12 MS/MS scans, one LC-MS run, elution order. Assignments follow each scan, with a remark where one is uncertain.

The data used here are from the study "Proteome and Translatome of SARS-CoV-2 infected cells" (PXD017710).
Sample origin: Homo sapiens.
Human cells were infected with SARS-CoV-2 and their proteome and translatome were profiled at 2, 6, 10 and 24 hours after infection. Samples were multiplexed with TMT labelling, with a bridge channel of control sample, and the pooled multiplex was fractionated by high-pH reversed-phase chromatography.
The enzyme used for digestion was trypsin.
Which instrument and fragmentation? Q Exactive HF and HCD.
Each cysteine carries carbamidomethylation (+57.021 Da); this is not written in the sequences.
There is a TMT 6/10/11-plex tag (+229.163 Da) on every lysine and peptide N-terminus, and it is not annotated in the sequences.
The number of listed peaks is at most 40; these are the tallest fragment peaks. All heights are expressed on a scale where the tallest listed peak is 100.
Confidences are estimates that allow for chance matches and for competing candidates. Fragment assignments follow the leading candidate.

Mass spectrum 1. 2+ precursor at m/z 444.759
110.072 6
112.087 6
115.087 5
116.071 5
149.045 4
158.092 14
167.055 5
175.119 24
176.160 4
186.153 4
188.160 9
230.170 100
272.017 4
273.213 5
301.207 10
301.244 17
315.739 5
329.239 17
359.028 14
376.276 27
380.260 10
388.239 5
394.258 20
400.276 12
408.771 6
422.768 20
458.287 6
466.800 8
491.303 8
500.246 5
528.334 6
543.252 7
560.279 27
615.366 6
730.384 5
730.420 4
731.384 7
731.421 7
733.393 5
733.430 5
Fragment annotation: 175.119 y1 +R | 560.279 y6 | 329.239 b1 +V | 158.092 y1-NH3 | 543.252 y6-NH3 | 301.244 a1 | 112.087 R-NH3 immonium | 230.170 intact tag
Rank 1: VPGSSGR
Conf.: unlikely, 25%

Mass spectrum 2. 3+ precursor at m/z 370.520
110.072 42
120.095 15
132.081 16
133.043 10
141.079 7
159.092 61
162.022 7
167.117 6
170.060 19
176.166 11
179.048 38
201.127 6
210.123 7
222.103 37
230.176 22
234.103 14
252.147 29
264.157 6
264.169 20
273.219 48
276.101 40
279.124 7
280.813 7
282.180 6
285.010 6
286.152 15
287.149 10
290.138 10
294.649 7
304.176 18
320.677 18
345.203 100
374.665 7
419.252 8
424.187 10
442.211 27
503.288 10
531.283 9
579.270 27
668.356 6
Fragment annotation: -
Rank 1: not identified

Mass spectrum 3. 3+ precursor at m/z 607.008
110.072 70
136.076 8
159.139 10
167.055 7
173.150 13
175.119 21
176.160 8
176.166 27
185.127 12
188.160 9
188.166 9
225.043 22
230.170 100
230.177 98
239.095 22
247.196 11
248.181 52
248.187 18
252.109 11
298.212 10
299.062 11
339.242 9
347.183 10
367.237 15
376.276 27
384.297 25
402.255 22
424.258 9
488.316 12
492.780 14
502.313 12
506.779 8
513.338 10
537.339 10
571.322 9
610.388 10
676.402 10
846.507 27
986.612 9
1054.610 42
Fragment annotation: 175.119 y1 +R | 402.255 b3^2+ +KTD | 502.313 b5^2+ +SL | 230.170 intact tag
Rank 1: KTDSLVQNGNER
Conf.: possible, 60%

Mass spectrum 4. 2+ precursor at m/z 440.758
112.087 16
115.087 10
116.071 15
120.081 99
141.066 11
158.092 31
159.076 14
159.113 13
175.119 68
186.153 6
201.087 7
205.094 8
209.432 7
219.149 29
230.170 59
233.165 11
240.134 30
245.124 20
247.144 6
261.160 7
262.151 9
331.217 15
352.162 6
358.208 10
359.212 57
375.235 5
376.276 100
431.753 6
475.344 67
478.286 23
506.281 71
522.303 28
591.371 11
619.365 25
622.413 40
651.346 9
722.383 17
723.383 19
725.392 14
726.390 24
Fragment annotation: -
Rank 1: no reliable match

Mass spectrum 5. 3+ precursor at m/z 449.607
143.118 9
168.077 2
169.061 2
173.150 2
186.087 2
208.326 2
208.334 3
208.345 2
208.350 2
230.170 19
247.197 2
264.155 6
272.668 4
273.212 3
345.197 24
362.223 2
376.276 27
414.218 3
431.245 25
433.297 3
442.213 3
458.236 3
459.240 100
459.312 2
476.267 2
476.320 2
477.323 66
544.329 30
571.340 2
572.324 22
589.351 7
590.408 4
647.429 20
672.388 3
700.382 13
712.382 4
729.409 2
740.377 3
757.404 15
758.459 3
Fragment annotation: -
Rank 1: no confident match

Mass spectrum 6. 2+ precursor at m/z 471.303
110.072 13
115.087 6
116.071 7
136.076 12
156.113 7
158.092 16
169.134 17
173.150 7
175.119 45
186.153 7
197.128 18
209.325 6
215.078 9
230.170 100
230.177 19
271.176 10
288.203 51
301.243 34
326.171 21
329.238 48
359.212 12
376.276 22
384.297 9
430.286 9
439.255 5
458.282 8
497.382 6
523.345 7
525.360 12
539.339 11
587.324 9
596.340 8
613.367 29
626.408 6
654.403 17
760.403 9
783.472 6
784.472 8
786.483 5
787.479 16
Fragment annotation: -
Rank 1: no reliable match

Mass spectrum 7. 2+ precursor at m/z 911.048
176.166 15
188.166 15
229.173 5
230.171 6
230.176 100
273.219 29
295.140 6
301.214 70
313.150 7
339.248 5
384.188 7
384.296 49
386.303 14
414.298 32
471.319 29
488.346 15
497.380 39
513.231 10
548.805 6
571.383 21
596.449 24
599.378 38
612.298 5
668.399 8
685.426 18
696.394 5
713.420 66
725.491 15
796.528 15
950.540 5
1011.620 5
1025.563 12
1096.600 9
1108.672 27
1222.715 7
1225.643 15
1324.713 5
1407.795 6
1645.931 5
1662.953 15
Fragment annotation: -
Rank 1: none found

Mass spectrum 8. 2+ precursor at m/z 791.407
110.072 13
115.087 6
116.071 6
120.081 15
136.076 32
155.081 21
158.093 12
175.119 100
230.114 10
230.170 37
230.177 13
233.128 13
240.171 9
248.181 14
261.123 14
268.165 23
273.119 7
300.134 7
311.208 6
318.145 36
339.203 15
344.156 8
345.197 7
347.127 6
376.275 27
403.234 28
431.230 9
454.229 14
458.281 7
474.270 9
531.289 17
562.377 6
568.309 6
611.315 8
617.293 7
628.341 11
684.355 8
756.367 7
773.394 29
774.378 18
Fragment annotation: -
Rank 1: unidentified

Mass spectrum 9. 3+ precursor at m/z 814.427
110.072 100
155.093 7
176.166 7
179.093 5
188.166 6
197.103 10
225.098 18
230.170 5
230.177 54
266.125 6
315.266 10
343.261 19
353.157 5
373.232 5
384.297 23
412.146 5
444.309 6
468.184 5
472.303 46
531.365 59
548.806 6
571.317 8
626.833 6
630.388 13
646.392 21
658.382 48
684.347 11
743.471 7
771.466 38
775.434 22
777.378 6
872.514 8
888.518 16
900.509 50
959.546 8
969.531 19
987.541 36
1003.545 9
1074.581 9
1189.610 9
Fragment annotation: -
Rank 1: unknown

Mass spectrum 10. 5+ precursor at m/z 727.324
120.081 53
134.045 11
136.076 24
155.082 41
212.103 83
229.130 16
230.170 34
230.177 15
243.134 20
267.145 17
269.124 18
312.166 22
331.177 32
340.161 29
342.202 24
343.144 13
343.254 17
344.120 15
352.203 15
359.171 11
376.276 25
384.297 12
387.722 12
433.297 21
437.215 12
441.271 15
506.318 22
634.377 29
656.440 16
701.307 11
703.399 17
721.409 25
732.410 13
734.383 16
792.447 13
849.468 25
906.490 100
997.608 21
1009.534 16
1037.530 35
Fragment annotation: -
Rank 1: none found

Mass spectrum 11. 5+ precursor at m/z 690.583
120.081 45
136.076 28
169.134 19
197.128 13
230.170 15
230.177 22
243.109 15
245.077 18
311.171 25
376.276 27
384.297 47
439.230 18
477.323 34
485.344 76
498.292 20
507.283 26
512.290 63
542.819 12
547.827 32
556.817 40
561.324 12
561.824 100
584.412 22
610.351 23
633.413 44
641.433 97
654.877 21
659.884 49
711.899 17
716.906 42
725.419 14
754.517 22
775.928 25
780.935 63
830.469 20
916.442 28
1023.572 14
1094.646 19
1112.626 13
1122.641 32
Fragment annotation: -
Rank 1: none found

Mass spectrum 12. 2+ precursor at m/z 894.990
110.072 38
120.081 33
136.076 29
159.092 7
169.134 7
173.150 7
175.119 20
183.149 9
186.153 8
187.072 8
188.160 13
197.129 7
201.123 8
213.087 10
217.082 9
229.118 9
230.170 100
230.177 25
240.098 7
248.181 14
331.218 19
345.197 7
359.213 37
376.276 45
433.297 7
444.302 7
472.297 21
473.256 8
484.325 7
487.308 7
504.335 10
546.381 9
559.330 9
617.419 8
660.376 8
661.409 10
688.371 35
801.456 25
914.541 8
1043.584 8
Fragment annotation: -
Rank 1: none found